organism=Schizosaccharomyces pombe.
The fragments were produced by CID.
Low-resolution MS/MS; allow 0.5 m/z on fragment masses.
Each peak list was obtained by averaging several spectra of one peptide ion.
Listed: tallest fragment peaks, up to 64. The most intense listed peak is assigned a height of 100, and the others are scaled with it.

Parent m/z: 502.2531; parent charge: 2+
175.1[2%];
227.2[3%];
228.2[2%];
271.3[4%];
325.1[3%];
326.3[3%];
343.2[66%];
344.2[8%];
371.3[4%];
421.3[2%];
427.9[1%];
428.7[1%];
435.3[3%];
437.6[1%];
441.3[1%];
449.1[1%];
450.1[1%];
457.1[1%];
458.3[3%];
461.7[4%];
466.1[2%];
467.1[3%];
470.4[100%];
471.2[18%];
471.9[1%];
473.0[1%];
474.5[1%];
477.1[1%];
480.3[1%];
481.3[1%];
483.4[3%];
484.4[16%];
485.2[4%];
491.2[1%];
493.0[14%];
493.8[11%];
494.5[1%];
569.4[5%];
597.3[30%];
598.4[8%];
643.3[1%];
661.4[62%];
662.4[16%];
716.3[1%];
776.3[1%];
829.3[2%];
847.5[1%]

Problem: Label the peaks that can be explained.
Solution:
435.3 → y3 +M(ox)LR
661.4 → y5 +PE
343.2 → b3 +RAD
569.4 → b5 +PE
271.3 → y2-NH3
325.1 → b3-H2O
493.0 → prec-H2O(2+)
662.4 → y5 isotope

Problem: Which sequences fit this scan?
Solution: RADPEM(ox)LR
Confidence: 99%
Also possible: none in contention

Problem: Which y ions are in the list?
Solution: y3 and y5.